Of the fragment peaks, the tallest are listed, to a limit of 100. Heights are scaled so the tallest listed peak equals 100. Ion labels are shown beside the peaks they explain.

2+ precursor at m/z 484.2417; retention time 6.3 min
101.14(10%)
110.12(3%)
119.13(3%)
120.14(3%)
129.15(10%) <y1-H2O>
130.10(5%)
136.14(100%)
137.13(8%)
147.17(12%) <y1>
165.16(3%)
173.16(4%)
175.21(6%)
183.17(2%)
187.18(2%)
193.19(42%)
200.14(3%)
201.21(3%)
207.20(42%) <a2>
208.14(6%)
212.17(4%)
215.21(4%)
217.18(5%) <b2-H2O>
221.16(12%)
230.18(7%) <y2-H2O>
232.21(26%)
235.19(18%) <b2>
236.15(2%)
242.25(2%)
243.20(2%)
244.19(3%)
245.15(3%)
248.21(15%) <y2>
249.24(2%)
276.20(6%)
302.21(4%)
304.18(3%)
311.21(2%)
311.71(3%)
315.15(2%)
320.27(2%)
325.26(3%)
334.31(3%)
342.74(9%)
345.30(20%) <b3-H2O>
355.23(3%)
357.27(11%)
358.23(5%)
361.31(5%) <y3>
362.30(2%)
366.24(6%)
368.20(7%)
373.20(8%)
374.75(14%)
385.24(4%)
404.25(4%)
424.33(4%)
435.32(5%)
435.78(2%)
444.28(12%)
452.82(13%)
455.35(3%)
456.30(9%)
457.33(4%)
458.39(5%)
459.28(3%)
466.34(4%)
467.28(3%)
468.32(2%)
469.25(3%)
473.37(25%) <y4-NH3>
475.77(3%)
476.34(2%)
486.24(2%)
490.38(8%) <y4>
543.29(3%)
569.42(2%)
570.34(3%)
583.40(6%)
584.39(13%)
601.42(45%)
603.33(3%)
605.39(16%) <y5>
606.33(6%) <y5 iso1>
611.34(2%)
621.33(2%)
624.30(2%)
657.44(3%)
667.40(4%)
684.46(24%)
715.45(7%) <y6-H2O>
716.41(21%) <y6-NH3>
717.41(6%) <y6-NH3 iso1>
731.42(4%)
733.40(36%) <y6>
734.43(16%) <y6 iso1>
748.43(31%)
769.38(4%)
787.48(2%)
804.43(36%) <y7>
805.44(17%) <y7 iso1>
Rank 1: YAQDEITK, probability 0.99
Modifications: none | Precursor error: +3.1 ppm | Backbone bonds with an ion: 7 of 7 | Source protein: UDP-glucose/GDP-mannose dehydrogenase (Nmar_0094, A9A133) | Position in protein: 213-220 | Precursor neutral mass: 966.469 Da

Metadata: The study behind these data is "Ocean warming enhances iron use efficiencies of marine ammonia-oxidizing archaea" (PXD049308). The sample was taken from Nitrosopumilus maritimus SCM1. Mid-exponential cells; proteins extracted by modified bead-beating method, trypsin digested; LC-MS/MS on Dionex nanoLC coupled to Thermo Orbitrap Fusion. Sample conditions: strain: SCM1; material: whole cells; medium: trace metal clean medium with 1 mM ammonia. Proteins were subjected to digestion with trypsin. MS/MS acquired on Orbitrap Fusion. Fragments were measured at unit resolution, so match them within 0.5 m/z.